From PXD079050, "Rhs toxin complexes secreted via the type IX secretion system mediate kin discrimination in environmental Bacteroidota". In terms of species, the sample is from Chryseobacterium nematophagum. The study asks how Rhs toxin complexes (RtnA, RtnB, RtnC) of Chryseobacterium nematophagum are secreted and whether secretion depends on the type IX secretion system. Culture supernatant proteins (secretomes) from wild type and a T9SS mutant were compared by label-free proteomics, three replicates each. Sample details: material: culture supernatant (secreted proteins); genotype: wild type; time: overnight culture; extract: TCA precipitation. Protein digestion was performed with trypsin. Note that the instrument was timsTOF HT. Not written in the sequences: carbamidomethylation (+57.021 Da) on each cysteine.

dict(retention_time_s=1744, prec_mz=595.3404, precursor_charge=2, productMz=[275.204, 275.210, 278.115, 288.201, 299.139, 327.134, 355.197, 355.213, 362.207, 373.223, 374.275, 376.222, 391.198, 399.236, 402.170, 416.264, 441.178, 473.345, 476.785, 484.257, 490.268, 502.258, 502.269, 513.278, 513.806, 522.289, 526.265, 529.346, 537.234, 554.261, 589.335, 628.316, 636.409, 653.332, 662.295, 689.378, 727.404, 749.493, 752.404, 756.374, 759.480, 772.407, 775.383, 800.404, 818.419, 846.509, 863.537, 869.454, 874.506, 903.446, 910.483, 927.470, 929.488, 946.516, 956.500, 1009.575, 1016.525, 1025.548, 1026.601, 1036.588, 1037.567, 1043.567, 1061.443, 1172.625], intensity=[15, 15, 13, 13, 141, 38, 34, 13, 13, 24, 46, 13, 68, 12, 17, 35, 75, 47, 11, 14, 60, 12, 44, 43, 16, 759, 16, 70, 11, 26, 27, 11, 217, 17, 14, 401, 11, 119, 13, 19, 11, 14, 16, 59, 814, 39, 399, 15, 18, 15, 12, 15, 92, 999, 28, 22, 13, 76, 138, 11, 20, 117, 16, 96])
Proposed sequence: YYNIYVVKK, 99%
Mods: none
Calculated monoisotopic mass: 1188.6543 Da
Mass error: +10.0 ppm
Intensity explained: 45%
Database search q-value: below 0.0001
Peak labels:
  275.210 y2
  278.115 internal YN
  299.139 a2
  327.134 b2
  362.207 internal YVV
  374.275 y3
  376.222 internal IYV
  391.198 internal YNI
  441.178 b3
  473.345 y4
  490.268 internal NIYV
  513.278 b8-H2O++
  513.806 y8++
  522.289 b8++
  526.265 a4
  537.234 b4-NH3
  554.261 b4
  636.409 y5
  749.493 y6
  846.509 y7-NH3
  863.537 y7
  1009.575 y8-NH3
  1025.548 b8-H2O
  1026.601 y8
  1043.567 b8